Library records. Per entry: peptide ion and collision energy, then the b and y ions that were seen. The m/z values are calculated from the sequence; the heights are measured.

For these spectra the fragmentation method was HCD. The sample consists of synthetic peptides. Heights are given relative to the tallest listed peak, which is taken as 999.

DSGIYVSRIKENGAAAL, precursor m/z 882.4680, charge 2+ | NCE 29
```
<peak mz="132.102" i="301"/> y1;
<peak mz="203.066" i="222"/> b2;
<peak mz="203.139" i="143"/> y2;
<peak mz="260.088" i="936"/> b3;
<peak mz="373.172" i="999"/> b4;
<peak mz="536.235" i="460"/> b5;
<peak mz="635.304" i="159"/> b6;
<peak mz="710.365" i="174"/> b13 2+;
<peak mz="773.415" i="428"/> y8;
<peak mz="781.402" i="571"/> b15 2+;
<peak mz="816.921" i="824"/> b16 2+;
<peak mz="824.954" i="872"/> y16 2+;
<peak mz="878.437" i="396"/> b8;
<peak mz="991.521" i="571"/> b9;
<peak mz="1119.616" i="698"/> b10;
<peak mz="1129.632" i="365"/> y11;
<peak mz="1228.701" i="365"/> y12;
<peak mz="1248.658" i="238"/> b11;
<peak mz="1391.764" i="349"/> y13
```

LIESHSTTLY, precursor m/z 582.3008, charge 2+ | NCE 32
```
<peak mz="182.081" i="999"/> y1;
<peak mz="227.175" i="190"/> b2;
<peak mz="295.165" i="210"/> y2;
<peak mz="356.218" i="20"/> b3;
<peak mz="435.222" i="10"/> b8 2+;
<peak mz="443.250" i="10"/> b4;
<peak mz="580.309" i="120"/> b5;
<peak mz="667.341" i="150"/> b6;
<peak mz="721.352" i="50"/> y6;
<peak mz="768.389" i="100"/> b7;
<peak mz="808.384" i="50"/> y7;
<peak mz="869.436" i="330"/> b8;
<peak mz="937.426" i="130"/> y8;
<peak mz="982.520" i="70"/> b9;
<peak mz="1050.510" i="30"/> y9
```

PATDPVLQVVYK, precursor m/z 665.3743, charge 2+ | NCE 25
```
<peak mz="169.097" i="380"/> b2;
<peak mz="270.145" i="190"/> b3;
<peak mz="310.176" i="143"/> y2;
<peak mz="385.172" i="761"/> b4;
<peak mz="409.245" i="48"/> y3;
<peak mz="473.292" i="143"/> y8 2+;
<peak mz="508.313" i="48"/> y4;
<peak mz="636.372" i="95"/> y5;
<peak mz="749.456" i="95"/> y6;
<peak mz="921.504" i="48"/> b9;
<peak mz="945.577" i="999"/> y8;
<peak mz="1020.572" i="95"/> b10;
<peak mz="1060.604" i="238"/> y9;
<peak mz="1161.651" i="523"/> y10;
<peak mz="1232.688" i="143"/> y11
```

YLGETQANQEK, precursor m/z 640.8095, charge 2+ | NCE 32
```
<peak mz="147.113" i="70"/> y1;
<peak mz="276.155" i="60"/> y2;
<peak mz="277.155" i="340"/> b2;
<peak mz="334.176" i="130"/> b3;
<peak mz="404.214" i="70"/> y3;
<peak mz="409.704" i="20"/> y7 2+;
<peak mz="463.219" i="40"/> b4;
<peak mz="518.257" i="190"/> y4;
<peak mz="559.278" i="40"/> y10 2+;
<peak mz="564.266" i="30"/> b5;
<peak mz="589.294" i="230"/> y5;
<peak mz="717.353" i="110"/> y6;
<peak mz="818.400" i="360"/> y7;
<peak mz="947.443" i="80"/> y8;
<peak mz="1004.464" i="999"/> y9;
<peak mz="1005.464" i="460"/> b9;
<peak mz="1117.548" i="90"/> y10
```

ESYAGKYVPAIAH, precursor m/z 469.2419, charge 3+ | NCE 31
```
<peak mz="156.077" i="839"/> y1;
<peak mz="217.082" i="60"/> b2;
<peak mz="227.114" i="539"/> y2;
<peak mz="254.648" i="789"/> y5 2+;
<peak mz="340.198" i="210"/> y3;
<peak mz="380.145" i="20"/> b3;
<peak mz="411.235" i="270"/> y4;
<peak mz="449.761" i="20"/> y8 2+;
<peak mz="451.182" i="10"/> b4;
<peak mz="478.272" i="40"/> y9 2+;
<peak mz="508.288" i="999"/> y5;
<peak mz="513.790" i="70"/> y10 2+;
<peak mz="595.322" i="60"/> y11 2+;
<peak mz="607.356" i="60"/> y6;
<peak mz="636.299" i="50"/> b6;
<peak mz="638.838" i="20"/> y12 2+;
<peak mz="770.420" i="70"/> y7;
<peak mz="799.362" i="150"/> b7;
<peak mz="898.430" i="20"/> b8
```

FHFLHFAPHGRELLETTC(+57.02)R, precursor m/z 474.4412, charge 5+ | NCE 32
```
<peak mz="175.119" i="280"/> y1;
<peak mz="218.602" i="60"/> y3 2+;
<peak mz="285.135" i="869"/> b2;
<peak mz="335.150" i="689"/> y2;
<peak mz="341.677" i="350"/> b5 2+;
<peak mz="415.211" i="210"/> b6 2+;
<peak mz="432.203" i="310"/> b3;
<peak mz="436.197" i="999"/> y3;
<peak mz="450.729" i="190"/> b7 2+;
<peak mz="490.249" i="40"/> y12 3+;
<peak mz="492.914" i="320"/> b12 3+;
<peak mz="530.609" i="470"/> b13 3+;
<peak mz="537.245" i="949"/> y4;
<peak mz="545.287" i="140"/> b4;
<peak mz="568.304" i="120"/> b14 3+;
<peak mz="608.637" i="30"/> y15 3+;
<peak mz="611.318" i="90"/> b15 3+;
<peak mz="617.814" i="120"/> y10 2+;
<peak mz="666.288" i="300"/> y5;
<peak mz="682.346" i="220"/> b5;
<peak mz="686.344" i="80"/> y11 2+;
<peak mz="734.870" i="120"/> y12 2+;
<peak mz="738.868" i="90"/> b12 2+;
<peak mz="795.410" i="190"/> b13 2+;
<peak mz="829.414" i="30"/> b6;
<peak mz="900.452" i="120"/> b7
```

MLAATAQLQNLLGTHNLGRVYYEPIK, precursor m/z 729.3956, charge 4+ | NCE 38
```
<peak mz="147.113" i="500"/> y1;
<peak mz="245.132" i="939"/> b2;
<peak mz="260.197" i="170"/> y2;
<peak mz="316.169" i="569"/> b3;
<peak mz="357.250" i="999"/> y3;
<peak mz="387.206" i="70"/> b4;
<peak mz="456.247" i="20"/> y7 2+;
<peak mz="486.292" i="110"/> y4;
<peak mz="488.254" i="50"/> b5;
<peak mz="496.937" i="10"/> y12 3+;
<peak mz="559.291" i="30"/> b6;
<peak mz="587.321" i="20"/> y15 3+;
<peak mz="619.351" i="20"/> y10 2+;
<peak mz="649.356" i="100"/> y5;
<peak mz="676.372" i="60"/> y11 2+;
<peak mz="687.349" i="60"/> b7;
<peak mz="744.902" i="120"/> y12 2+;
<peak mz="782.419" i="30"/> b15 2+;
<peak mz="795.425" i="70"/> y13 2+;
<peak mz="800.433" i="30"/> b8;
<peak mz="812.419" i="50"/> y6;
<peak mz="823.936" i="260"/> y14 2+;
<peak mz="839.441" i="10"/> b16 2+;
<peak mz="880.478" i="230"/> y15 2+;
<peak mz="911.487" i="50"/> y7;
<peak mz="928.492" i="50"/> b9;
<peak mz="937.020" i="100"/> y16 2+;
<peak mz="994.042" i="130"/> y17 2+;
<peak mz="1042.535" i="20"/> b10;
<peak mz="1058.071" i="50"/> y18 2+;
<peak mz="1067.588" i="30"/> y8;
<peak mz="1114.613" i="80"/> y19 2+;
<peak mz="1124.610" i="90"/> y9;
<peak mz="1178.642" i="20"/> y20 2+;
<peak mz="1214.161" i="20"/> y21 2+;
<peak mz="1237.694" i="60"/> y10;
<peak mz="1351.737" i="100"/> y11;
<peak mz="1488.796" i="90"/> y12;
<peak mz="1589.844" i="20"/> y13;
<peak mz="1646.865" i="100"/> y14;
<peak mz="1759.949" i="50"/> y15;
<peak mz="1873.033" i="20"/> y16
```

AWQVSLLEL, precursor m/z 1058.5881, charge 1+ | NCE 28
```
<peak mz="258.124" i="380"/> b2;
<peak mz="374.229" i="70"/> y3;
<peak mz="386.182" i="999"/> b3;
<peak mz="485.251" i="500"/> b4;
<peak mz="572.283" i="200"/> b5;
<peak mz="574.345" i="70"/> y5;
<peak mz="685.367" i="300"/> b6;
<peak mz="798.451" i="360"/> b7;
<peak mz="927.493" i="120"/> b8
```

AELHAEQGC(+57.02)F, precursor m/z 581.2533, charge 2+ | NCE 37
```
<peak mz="166.086" i="999"/> y1;
<peak mz="201.087" i="280"/> b2;
<peak mz="326.117" i="340"/> y2;
<peak mz="326.158" i="30"/> b6 2+;
<peak mz="383.138" i="30"/> y3;
<peak mz="390.188" i="60"/> b7 2+;
<peak mz="418.698" i="70"/> b8 2+;
<peak mz="451.230" i="879"/> b4;
<peak mz="522.267" i="719"/> b5;
<peak mz="651.310" i="659"/> b6;
<peak mz="779.368" i="290"/> b7;
<peak mz="836.390" i="420"/> b8;
<peak mz="996.420" i="60"/> b9
```